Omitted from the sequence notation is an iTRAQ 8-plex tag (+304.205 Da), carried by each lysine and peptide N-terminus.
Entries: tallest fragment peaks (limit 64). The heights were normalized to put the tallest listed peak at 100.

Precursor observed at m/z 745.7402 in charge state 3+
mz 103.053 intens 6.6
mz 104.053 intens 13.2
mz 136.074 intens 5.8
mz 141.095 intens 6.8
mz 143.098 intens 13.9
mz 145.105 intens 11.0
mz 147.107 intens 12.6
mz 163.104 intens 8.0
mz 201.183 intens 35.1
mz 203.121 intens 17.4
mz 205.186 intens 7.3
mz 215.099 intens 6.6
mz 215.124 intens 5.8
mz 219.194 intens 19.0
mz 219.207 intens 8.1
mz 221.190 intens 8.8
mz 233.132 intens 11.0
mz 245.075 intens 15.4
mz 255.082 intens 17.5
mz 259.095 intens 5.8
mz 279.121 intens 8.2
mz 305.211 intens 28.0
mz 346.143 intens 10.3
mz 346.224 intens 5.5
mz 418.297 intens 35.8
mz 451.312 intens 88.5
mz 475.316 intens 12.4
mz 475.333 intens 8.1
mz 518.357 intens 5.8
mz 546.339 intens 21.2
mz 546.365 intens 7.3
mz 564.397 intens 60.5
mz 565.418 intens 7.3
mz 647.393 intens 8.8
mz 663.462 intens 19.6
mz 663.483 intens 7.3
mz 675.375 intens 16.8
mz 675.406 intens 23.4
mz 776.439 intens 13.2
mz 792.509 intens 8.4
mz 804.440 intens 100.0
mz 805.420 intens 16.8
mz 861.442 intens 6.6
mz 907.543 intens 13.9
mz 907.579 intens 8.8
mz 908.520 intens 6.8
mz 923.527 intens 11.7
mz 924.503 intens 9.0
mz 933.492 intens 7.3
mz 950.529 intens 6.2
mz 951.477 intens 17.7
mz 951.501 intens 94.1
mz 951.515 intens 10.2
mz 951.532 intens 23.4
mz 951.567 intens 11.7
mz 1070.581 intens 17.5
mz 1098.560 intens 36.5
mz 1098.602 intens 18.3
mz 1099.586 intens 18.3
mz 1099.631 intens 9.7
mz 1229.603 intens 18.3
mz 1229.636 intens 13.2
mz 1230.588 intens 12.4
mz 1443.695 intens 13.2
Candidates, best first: {"LGAEEFFMVDEVIK": "99%"}
Chemical formula: C89[13C]14H163N21[15N]2O29S; Explained intensity: 49%; Bonds covered: 13 of 13
Peak assignments:
mz 103.053 intens 6.6 (n/a)
mz 104.053 intens 13.2 (Imm-M)
mz 136.074 intens 5.8 (n/a)
mz 141.095 intens 6.8 (n/a)
mz 143.098 intens 13.9 (n/a)
mz 145.105 intens 11.0 (n/a)
mz 147.107 intens 12.6 (n/a)
mz 163.104 intens 8.0 (n/a)
mz 201.183 intens 35.1 (n/a)
mz 203.121 intens 17.4 (n/a)
mz 205.186 intens 7.3 (n/a)
mz 215.099 intens 6.6 (n/a)
mz 215.124 intens 5.8 (n/a)
mz 219.194 intens 19.0 (n/a)
mz 219.207 intens 8.1 (n/a)
mz 221.190 intens 8.8 (n/a)
mz 233.132 intens 11.0 (n/a)
mz 245.075 intens 15.4 (int(DE))
mz 255.082 intens 17.5 (n/a)
mz 259.095 intens 5.8 (n/a)
mz 279.121 intens 8.2 (n/a)
mz 305.211 intens 28.0 (intact tag)
mz 346.143 intens 10.3 (int(MVD))
mz 346.224 intens 5.5 (n/a)
mz 418.297 intens 35.8 (b1)
mz 451.312 intens 88.5 (y1)
mz 475.316 intens 12.4 (b2)
mz 475.333 intens 8.1 (n/a)
mz 518.357 intens 5.8 (a3)
mz 546.339 intens 21.2 (n/a)
mz 546.365 intens 7.3 (b3)
mz 564.397 intens 60.5 (y2)
mz 565.418 intens 7.3 (n/a)
mz 647.393 intens 8.8 (n/a)
mz 663.462 intens 19.6 (y3)
mz 663.483 intens 7.3 (n/a)
mz 675.375 intens 16.8 (n/a)
mz 675.406 intens 23.4 (b4)
mz 776.439 intens 13.2 (a5)
mz 792.509 intens 8.4 (y4)
mz 804.440 intens 100.0 (b5)
mz 805.420 intens 16.8 (n/a)
mz 861.442 intens 6.6 (n/a)
mz 907.543 intens 13.9 (y5)
mz 907.579 intens 8.8 (n/a)
mz 908.520 intens 6.8 (n/a)
mz 923.527 intens 11.7 (n/a)
mz 924.503 intens 9.0 (n/a)
mz 933.492 intens 7.3 (b6-H2O)
mz 950.529 intens 6.2 (n/a)
mz 951.477 intens 17.7 (n/a)
mz 951.501 intens 94.1 (n/a)
mz 951.515 intens 10.2 (b6)
mz 951.532 intens 23.4 (n/a)
mz 951.567 intens 11.7 (n/a)
mz 1070.581 intens 17.5 (a7)
mz 1098.560 intens 36.5 (b7)
mz 1098.602 intens 18.3 (n/a)
mz 1099.586 intens 18.3 (n/a)
mz 1099.631 intens 9.7 (n/a)
mz 1229.603 intens 18.3 (b8)
mz 1229.636 intens 13.2 (n/a)
mz 1230.588 intens 12.4 (n/a)
mz 1443.695 intens 13.2 (b10)

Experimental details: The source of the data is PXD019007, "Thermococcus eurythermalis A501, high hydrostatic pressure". organism=Thermococcus eurythermalis. The sample: strain: A501; material: cells; medium: Thermococcales rich medium; genome: CP008887-CP008888. Digested with trypsin. Acquisition was done on TripleTOF 5600.